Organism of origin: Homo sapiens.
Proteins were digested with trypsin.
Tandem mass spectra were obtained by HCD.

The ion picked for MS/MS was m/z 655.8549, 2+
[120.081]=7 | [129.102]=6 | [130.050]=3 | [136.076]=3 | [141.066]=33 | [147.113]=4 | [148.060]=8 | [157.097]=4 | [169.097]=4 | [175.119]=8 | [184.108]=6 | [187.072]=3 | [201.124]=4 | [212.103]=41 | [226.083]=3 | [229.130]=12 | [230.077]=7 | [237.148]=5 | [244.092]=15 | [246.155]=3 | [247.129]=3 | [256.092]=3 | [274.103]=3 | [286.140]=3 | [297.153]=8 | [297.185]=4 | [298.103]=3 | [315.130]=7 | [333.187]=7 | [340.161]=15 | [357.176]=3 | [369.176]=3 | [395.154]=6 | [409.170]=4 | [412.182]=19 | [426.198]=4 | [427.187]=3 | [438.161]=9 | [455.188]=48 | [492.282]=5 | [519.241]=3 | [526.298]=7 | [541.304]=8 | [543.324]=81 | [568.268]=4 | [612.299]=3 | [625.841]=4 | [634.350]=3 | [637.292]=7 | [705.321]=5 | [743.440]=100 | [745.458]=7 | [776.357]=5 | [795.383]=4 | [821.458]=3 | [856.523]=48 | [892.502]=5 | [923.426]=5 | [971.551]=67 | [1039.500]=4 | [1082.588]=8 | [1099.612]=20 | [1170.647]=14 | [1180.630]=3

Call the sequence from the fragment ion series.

The 2+ precursor ion, m/z 655.8549, has neutral mass 1309.695 Da.

y fragments, read from the C-terminus, starting with one water and one proton (19.018):
y1 175.119: +156.101 = R
y2 246.155: +71.036 = A
y3 333.187: +87.032 = S
y5 543.324: +210.137 = a gap that could be L/I + P
y7 743.440: +200.116 = a gap that could be L/I + S, or T + V
y8 856.523: +113.083 = L/I
y9 971.551: +115.028 = D
y10 1099.612: +128.061 = Q
y11 1170.647: +71.035 = A
MH+ exceeds the last y ion by 140.06, corresponding to P with the terminal +43.01

From a start of one proton (1.007), the b ions read from the N-terminal end:
b1 141.066: +140.059 = P with the terminal +43.01
b2 212.103: +71.037 = A
b3 340.161: +128.058 = Q
b4 455.188: +115.027 = D
b5 568.268: +113.080 = L/I

Result: (+43.01)-PAQDL<200.116><210.137>SAR, incomplete where a mass is shown. Leu and Ile weigh the same, so both are written L.

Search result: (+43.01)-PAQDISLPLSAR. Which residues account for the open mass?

SL weighs 200.116, for the gap of 200.116.
PL weighs 210.137, for the gap of 210.137.
Peptide mass: 1309.699 Da (calculated).

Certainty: firm, 99%
Peak identities: b1 (141.07), y1 (175.12), a2 (184.11), IS internal (201.12), b2 (212.10), y2-NH3 (229.13), QD internal (244.09), y2 (246.16), AQD internal (315.13), y3 (333.19), b3 (340.16), QDI internal (357.18), b4-NH3 (438.16), b4 (455.19), y5-NH3 (526.30), y10-H2O^2 (541.30), y5 (543.32), b5 (568.27), b6-H2O (637.29), y7 (743.44), y8 (856.52), y9 (971.55), y10-NH3 (1082.59), y10 (1099.61), y11 (1170.65)